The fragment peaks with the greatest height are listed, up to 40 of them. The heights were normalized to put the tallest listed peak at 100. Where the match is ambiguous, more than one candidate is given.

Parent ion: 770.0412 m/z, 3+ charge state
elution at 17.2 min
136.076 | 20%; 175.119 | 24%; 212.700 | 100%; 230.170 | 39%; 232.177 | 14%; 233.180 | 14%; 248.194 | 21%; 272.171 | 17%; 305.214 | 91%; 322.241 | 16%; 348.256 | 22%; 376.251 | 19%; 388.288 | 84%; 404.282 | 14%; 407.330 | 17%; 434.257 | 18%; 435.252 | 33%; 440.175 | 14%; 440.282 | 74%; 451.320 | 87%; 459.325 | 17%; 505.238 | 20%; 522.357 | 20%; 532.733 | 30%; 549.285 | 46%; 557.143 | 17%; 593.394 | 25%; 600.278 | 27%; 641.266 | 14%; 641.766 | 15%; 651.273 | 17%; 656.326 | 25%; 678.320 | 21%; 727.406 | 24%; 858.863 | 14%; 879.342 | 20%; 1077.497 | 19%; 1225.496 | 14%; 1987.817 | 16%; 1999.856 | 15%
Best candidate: (tmtpro)-EDSERYDEEEEAAK(tmtpro)
Conf.: 90%
Modified residues: a TMTpro tag on the N-terminus and a TMTpro tag on K14
Chemical formula: C84[13C]14H152N20[15N]4O39
Precursor error: +0.8 ppm
Bond coverage: 6 of 13
From protein: Glycogen [starch] synthase, muscle (Gys1, A2RRU1)
Position in protein: 670-683
Protein's organism: Rattus norvegicus
Observed mass: 2307.102 Da
Residues the ladder does not order: S3-D7
What each peak is:
136.076 | 20% immonium Y; 175.119 | 24% unknown; 212.700 | 100% unknown; 230.170 | 39% unknown; 232.177 | 14% unknown; 233.180 | 14% unknown; 248.194 | 21% unknown; 272.171 | 17% unknown; 305.214 | 91% intact tag; 322.241 | 16% unknown; 348.256 | 22% unknown; 376.251 | 19% unknown; 388.288 | 84% unknown; 404.282 | 14% unknown; 407.330 | 17% unknown; 434.257 | 18% b1; 435.252 | 33% unknown; 440.175 | 14% unknown; 440.282 | 74% unknown; 451.320 | 87% y1; 459.325 | 17% unknown; 505.238 | 20% unknown; 522.357 | 20% y2; 532.733 | 30% unknown; 549.285 | 46% b2; 557.143 | 17% unknown; 593.394 | 25% y3; 600.278 | 27% b7++; 641.266 | 14% unknown; 641.766 | 15% unknown; 651.273 | 17% unknown; 656.326 | 25% unknown; 678.320 | 21% unknown; 727.406 | 24% unknown; 858.863 | 14% unknown; 879.342 | 20% unknown; 1077.497 | 19% unknown; 1225.496 | 14% unknown; 1987.817 | 16% unknown; 1999.856 | 15% unknown

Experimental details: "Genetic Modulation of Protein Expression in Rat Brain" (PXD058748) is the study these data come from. The sample was taken from Rattus norvegicus. Recorded for this sample: material: whole brain. Proteins were digested with trypsin. Instrument and fragmentation method: Orbitrap Fusion, HCD.